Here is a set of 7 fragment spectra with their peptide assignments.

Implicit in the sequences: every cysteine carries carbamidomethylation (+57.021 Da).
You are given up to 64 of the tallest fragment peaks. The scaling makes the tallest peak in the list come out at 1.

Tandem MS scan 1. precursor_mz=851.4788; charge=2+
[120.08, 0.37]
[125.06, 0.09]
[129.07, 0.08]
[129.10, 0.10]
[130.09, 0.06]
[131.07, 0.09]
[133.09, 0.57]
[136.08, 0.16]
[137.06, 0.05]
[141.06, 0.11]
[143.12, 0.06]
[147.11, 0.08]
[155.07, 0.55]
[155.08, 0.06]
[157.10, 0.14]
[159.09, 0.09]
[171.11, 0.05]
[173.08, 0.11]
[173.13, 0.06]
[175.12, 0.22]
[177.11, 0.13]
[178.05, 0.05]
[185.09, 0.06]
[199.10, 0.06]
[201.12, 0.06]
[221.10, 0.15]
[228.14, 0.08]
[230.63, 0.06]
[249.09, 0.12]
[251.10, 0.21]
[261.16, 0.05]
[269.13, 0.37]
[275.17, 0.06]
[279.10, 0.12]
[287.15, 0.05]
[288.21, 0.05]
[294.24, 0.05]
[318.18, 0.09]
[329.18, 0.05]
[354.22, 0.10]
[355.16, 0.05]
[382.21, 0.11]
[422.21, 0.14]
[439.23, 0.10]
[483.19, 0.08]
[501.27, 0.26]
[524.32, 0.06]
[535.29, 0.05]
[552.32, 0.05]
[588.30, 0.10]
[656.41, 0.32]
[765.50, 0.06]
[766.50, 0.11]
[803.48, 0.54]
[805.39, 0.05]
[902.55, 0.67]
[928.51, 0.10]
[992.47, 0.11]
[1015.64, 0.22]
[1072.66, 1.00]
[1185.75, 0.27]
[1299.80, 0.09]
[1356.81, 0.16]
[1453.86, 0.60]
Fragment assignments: y1 +R = 175.12, y2 +L = 288.21, y6 = 656.41, y7 +F = 803.48, y8 +V = 902.55, y9 +I = 1015.64, y10 +G = 1072.66, y11 +L = 1185.75, y13 +GN = 1356.81, y14 +P = 1453.86, b2 +M[+15.9949]T = 249.09, b2-64 = 185.09, a2 = 221.10, internal-LG-28 = 143.12, internal-PG = 155.08, internal-LG = 171.11, internal-NL = 228.14, internal-PGN = 269.13, internal-PGNL = 382.21, internal-PGNLG = 439.23, internal-PGNLGI = 552.32, immonium F = 120.08
Best candidate: M[+15.9949]TPGNLGIVFGPTLLR
Estimated probability: 0.90
Lower-ranked matches: none close
Theoretical neutral mass: 1700.9284 Da | Matched intensity: 54% | Species: Homo sapiens | Observed mass: 1700.943 Da

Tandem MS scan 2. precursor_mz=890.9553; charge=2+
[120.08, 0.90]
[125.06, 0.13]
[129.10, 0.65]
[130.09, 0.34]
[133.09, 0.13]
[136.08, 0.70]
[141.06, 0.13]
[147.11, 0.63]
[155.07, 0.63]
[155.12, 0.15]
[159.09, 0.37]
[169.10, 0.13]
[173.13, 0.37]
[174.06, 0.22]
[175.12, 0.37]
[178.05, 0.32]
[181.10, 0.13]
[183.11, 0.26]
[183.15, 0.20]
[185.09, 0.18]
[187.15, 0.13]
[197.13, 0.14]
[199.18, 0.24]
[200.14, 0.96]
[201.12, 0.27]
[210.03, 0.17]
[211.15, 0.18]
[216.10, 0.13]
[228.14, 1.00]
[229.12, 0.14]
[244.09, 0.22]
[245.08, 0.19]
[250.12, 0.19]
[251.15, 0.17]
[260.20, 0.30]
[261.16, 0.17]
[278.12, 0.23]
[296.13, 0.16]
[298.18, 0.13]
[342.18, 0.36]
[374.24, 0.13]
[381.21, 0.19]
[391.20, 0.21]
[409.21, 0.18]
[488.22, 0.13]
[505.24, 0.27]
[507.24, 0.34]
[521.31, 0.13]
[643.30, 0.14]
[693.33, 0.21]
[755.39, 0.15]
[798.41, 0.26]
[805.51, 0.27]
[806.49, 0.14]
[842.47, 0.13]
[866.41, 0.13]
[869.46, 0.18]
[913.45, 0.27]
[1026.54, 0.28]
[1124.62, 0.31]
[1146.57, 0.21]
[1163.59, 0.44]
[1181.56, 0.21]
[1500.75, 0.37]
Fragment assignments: y1 +K = 147.11, y2 +L = 260.20, y3 +N = 374.24, y4 +F = 521.31, y6 +YN = 798.41, y7 +D = 913.45, y8 +L = 1026.54, y9 +H = 1163.59, b2 +NL = 228.14, b3 +N = 342.18, b4 +Y = 505.24, b6 +LH = 755.39, b9 +LDY = 1146.57, y1-18 = 129.10, y1-17 = 130.09, b4-17 = 488.22, a2 = 200.14, internal-LD-28 = 201.12, internal-LD = 229.12, internal-NY-28 = 250.12, internal-LH = 251.15, internal-NY = 278.12, internal-LNY = 391.20, immonium F = 120.08, immonium Y = 136.08
Best candidate: NLNYLHLDYNFNLK
Estimated probability: 0.99
Lower-ranked matches: none close
Theoretical neutral mass: 1779.8944 Da | Matched intensity: 53% | Species: Homo sapiens | Observed mass: 1779.896 Da

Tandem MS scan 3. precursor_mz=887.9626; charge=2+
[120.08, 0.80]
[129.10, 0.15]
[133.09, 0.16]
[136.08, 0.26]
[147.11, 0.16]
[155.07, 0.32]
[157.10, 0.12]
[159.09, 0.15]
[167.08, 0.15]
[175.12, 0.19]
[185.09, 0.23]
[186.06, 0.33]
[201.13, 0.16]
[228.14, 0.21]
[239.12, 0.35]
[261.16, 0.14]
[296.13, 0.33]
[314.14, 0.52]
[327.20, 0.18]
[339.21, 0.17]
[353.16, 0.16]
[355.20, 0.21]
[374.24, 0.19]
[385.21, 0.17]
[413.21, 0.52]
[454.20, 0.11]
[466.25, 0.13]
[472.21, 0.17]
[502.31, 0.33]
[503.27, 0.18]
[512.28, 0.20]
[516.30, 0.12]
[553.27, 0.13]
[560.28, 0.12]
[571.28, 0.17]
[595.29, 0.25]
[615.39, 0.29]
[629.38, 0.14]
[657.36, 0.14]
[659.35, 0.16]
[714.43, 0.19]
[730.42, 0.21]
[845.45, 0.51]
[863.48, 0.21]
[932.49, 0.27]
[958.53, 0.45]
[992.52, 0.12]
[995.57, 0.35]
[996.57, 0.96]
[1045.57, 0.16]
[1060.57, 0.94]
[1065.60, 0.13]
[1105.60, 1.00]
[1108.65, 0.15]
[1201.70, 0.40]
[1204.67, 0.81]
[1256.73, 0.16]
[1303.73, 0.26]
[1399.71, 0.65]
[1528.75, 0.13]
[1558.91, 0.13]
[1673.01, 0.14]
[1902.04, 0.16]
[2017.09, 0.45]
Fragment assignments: y1 +K = 147.11, y3 +NL = 374.24, y5 +GA = 502.31, y6 +I = 615.39, y7 +D = 730.42, y8 +D = 845.45, y9 +L = 958.53, y10 +F = 1105.60, y11 +V = 1204.67, y12 +V = 1303.73, b5 = 472.21, b6 +V = 571.28, y1-18 = 129.10, b5-18 = 454.20, b6-18 = 553.27, a3 = 228.14, internal-PSE-18 = 296.13, internal-PSE = 314.14, internal-PSEV = 413.21, internal-PSEVV = 512.28, internal-PSEVVF = 659.35, immonium F = 120.08
Best candidate: ASPSEVVFLDDIGANLK
Estimated probability: 0.99
Lower-ranked matches: none close
Theoretical neutral mass: 1773.9149 Da | Matched intensity: 43% | Species: Homo sapiens | Observed mass: 1773.911 Da

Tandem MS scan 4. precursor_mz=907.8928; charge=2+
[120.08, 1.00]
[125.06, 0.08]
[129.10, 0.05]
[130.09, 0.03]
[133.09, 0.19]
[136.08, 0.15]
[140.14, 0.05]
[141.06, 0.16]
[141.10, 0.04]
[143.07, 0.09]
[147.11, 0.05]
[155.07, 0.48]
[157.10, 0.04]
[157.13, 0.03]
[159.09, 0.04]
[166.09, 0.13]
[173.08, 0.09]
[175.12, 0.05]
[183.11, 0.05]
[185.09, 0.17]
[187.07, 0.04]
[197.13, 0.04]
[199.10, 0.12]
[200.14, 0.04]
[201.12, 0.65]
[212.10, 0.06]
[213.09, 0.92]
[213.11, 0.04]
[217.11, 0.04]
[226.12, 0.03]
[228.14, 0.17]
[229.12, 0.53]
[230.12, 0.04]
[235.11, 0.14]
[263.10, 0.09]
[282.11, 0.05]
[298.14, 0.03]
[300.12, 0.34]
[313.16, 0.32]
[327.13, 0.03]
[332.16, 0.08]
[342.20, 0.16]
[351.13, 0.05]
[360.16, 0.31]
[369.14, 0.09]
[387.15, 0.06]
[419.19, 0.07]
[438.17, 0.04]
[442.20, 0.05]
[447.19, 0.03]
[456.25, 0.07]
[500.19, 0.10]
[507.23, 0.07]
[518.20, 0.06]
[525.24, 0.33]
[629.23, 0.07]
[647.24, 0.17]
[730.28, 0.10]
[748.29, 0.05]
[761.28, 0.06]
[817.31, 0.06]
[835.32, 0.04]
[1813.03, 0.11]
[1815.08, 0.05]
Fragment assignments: y1 +F = 166.09, y2 +F = 313.16, y4 +PD = 525.24, b2 +DI = 229.12, b3 +L = 342.20, b4 +N = 456.25, y4-18 = 507.23, a2 = 201.12, internal-PDS-18 = 282.11, internal-PDS = 300.12, internal-NPD = 327.13, internal-PDF = 360.16, internal-PDSS = 387.15, internal-SPDF = 447.19, internal-PDSSM = 518.20, internal-PDSSME = 647.24, immonium F = 120.08
Best candidate: DILNPDSSMETSPDFF
Estimated probability: 0.85
Lower-ranked matches: none close
Theoretical neutral mass: 1813.7716 Da | Matched intensity: 48% | Species: Homo sapiens | Observed mass: 1813.771 Da

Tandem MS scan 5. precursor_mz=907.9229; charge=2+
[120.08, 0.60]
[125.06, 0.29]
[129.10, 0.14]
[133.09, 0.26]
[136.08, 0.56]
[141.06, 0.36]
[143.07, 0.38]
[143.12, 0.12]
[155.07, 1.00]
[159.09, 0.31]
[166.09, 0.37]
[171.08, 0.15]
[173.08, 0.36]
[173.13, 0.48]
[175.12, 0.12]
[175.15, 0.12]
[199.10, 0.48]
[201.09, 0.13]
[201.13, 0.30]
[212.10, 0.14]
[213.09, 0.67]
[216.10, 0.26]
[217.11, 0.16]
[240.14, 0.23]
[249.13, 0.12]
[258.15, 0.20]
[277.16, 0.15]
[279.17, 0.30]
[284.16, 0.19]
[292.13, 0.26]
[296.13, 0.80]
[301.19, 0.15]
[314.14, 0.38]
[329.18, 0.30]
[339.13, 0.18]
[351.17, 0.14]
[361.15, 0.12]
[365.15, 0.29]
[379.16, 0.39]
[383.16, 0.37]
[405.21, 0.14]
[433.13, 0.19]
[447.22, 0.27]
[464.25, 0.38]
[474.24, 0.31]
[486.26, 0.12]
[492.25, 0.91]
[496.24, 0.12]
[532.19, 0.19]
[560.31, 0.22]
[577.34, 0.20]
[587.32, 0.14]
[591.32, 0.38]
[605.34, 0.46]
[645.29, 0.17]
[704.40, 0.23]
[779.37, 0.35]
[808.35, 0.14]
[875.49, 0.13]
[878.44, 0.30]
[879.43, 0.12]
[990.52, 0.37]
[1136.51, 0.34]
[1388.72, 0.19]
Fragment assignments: y1 +F = 166.09, y2 +L = 279.17, b2 +LS = 201.13, b3 +G = 258.15, b4 +A = 329.18, b5 +Y = 492.25, b6 +L = 605.34, b7 +V = 704.40, b11 = 1136.51, b3-18 = 240.14, b5-18 = 474.24, b6-18 = 587.32, a2 = 173.13, a4 = 301.19, a5 = 464.25, a6 = 577.34, internal-SGA = 216.10, internal-GAY = 292.13, internal-PDT-18 = 296.13, internal-PDT = 314.14, internal-SGAY = 379.16, internal-GAYL = 405.21, internal-DDSD = 433.13, immonium F = 120.08, immonium Y = 136.08
Best candidate: LSGAYLVDDSDPDTSLF
Estimated probability: 0.99
Lower-ranked matches: none close
Theoretical neutral mass: 1813.8258 Da | Matched intensity: 48% | Species: Homo sapiens | Observed mass: 1813.831 Da

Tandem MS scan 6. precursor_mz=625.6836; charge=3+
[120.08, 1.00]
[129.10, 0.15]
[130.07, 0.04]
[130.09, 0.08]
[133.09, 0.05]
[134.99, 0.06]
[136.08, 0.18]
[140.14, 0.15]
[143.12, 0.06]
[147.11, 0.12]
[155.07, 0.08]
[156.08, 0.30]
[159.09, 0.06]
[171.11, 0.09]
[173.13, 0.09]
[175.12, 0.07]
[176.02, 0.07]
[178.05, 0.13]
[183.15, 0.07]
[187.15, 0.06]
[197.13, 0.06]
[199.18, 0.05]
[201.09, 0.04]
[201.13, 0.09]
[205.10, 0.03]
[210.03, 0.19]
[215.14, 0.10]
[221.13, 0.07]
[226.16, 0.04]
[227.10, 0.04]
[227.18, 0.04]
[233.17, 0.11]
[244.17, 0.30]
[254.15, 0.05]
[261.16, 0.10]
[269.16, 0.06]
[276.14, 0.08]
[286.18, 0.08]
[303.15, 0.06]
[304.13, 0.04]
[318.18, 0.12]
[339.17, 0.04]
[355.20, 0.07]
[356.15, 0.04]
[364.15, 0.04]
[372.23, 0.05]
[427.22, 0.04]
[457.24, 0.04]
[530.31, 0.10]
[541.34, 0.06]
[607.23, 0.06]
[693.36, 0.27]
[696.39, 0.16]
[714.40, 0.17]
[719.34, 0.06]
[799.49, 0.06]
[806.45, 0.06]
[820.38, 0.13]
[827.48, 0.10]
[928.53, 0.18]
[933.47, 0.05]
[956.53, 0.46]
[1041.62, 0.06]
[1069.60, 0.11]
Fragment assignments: y1 +K = 147.11, y2 +P = 244.17, y3 +Q = 372.23, y6 +SSF = 693.36, y7 +I = 806.45, b4 = 530.31, b6 +PS = 714.40, b7 +L = 827.48, b8 +E = 956.53, b9 +L = 1069.60, y1-18 = 129.10, y1-17 = 130.09, y2-18 = 226.16, y3-17 = 355.20, b2-17 = 303.15, b6-18 = 696.39, a7 = 799.49, a8 = 928.53, a9 = 1041.62, internal-SL-28 = 173.13, internal-LI-28 = 199.18, internal-SL = 201.13, internal-LI = 227.18, internal-FQ = 276.14, internal-PSLE = 427.22, immonium F = 120.08, immonium Y = 136.08
Best candidate: YRPLPSLELISSFQPK
Estimated probability: 0.99
Lower-ranked matches: none close
Theoretical neutral mass: 1874.0302 Da | Matched intensity: 59% | Species: Homo sapiens | Observed mass: 1874.029 Da

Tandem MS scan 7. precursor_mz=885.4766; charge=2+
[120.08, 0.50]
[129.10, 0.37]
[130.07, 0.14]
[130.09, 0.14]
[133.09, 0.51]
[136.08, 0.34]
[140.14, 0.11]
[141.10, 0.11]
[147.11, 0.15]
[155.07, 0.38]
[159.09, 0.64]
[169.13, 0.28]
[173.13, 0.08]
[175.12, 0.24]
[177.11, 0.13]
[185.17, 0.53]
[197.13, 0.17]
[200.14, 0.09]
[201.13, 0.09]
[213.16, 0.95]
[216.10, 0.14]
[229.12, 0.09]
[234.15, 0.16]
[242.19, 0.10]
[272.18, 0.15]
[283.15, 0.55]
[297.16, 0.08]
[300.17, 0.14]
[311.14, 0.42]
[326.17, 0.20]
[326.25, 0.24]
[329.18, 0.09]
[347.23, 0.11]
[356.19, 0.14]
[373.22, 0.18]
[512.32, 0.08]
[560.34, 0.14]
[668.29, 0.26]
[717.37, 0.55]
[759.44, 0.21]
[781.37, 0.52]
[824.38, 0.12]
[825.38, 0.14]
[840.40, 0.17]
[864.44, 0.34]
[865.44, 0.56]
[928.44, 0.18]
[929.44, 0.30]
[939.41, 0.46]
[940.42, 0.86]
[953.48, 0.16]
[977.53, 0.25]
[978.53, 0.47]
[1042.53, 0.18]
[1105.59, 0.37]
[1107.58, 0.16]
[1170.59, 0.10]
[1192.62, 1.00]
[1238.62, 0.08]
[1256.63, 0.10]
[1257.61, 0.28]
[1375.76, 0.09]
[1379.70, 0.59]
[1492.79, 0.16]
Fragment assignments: y1 +R = 175.12, y3 +PT = 373.22, y7 = 781.37, y8 +F = 928.44, y11 +SQL = 1256.63, b2 +VL = 213.16, b3 +I = 326.25, b4 +W = 512.32, b13 = 1492.79, y3-17 = 356.19, y7-64 = 717.37, y8-64 = 864.44, y9-64 = 977.53, y11-64 = 1192.62, y11-18 = 1238.62, a2 = 185.17, internal-SQL = 329.18, immonium F = 120.08, immonium W = 159.09, y8-64 M+1 = 865.44, y8 M+1 = 929.44, y9-64 M+1 = 978.53
Best candidate: VLIWSQLFGGM[+15.9949]FPTR isolated at M+2
Estimated probability: 0.85
Lower-ranked matches: none close
Theoretical neutral mass: 1766.9178 Da | Matched intensity: 46% | Species: Homo sapiens | Observed mass: 1768.939 Da (M+2 peak)

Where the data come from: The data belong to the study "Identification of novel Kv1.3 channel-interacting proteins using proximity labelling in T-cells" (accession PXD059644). The sample material stems from Homo sapiens. Proximity-labelling proteomics to find proteins interacting with the Kv1.3 potassium channel in Jurkat T cells. TurboID was fused to the N or C terminus of Kv1.3, or to a C-terminal fusion lacking the PDZ-binding motif, and stably expressed. Biotinylated proteins (streptavidin pull-down) and whole-cell proteomes were compared with untransduced control cells (n=3 per group). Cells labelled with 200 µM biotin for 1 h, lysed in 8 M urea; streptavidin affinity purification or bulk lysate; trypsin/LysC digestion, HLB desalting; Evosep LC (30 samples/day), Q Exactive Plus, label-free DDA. Proteins were digested with trypsin. Charge deconvolution was applied to those fragments whose charge was readable.